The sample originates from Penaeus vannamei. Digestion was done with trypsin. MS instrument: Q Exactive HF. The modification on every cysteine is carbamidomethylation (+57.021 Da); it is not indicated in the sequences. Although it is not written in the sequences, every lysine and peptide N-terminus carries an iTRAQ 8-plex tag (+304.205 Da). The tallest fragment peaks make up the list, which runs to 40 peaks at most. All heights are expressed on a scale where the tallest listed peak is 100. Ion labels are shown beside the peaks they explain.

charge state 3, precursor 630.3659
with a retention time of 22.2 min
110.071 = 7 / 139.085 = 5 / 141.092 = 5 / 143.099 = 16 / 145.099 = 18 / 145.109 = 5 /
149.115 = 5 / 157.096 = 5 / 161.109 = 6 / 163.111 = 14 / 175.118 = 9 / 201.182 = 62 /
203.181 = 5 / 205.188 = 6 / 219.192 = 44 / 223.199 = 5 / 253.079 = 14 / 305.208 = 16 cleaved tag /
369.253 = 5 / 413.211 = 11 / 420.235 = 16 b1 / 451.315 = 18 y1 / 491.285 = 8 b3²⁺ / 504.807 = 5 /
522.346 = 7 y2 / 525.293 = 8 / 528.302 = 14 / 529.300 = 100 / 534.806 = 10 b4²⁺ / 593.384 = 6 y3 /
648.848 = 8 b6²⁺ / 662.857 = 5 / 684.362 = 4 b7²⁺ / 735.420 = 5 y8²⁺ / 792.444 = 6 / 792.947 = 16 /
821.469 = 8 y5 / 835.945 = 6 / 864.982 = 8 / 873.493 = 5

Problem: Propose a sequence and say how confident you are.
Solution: DKESPMAAK (0.99)

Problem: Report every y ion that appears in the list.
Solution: y1, y2, y3, y5 and y8.